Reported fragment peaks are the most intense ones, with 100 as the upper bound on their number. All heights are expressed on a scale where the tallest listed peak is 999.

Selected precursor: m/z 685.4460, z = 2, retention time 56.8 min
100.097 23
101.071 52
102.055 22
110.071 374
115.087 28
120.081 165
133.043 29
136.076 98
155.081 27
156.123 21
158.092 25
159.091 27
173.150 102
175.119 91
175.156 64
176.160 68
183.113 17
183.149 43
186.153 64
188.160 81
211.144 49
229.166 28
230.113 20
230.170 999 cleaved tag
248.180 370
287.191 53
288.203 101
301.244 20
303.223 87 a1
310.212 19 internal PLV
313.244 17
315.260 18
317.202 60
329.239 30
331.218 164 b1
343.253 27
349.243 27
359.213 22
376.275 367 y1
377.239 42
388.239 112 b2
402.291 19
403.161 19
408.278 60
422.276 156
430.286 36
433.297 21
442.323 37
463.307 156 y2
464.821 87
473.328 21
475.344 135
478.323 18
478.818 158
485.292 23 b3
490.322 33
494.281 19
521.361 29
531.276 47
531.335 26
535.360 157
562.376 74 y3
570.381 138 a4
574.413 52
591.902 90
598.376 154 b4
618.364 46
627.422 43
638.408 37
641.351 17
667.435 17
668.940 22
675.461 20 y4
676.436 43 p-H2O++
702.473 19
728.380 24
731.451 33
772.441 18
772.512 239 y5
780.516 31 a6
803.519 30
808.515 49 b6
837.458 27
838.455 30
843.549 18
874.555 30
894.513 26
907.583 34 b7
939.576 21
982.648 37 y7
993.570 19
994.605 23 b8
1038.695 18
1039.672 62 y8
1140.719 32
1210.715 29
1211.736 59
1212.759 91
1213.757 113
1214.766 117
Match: [TMT6plex]-TGPLPLVSK[TMT6plex]
Confidence in the match: 0.99
Next best: n/a
Error: +2.1 ppm
Intensity explained: 39%
Bond coverage: 8 of 8
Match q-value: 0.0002
Source protein: Protein-glutamine gamma-glutamyltransferase K (TGM1, A0A669CDL6)
Protein positions: 162-170
Precursor neutral mass: 1368.877 Da

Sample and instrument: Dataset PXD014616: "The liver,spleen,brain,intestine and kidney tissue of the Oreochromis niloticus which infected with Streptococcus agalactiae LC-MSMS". Taxonomy: Oreochromis niloticus niloticus. Recorded for this sample: fraction: 10. The digest was prepared with trypsin. The peptide ions were fragmented by HCD; the mass spectrometer was Q Exactive.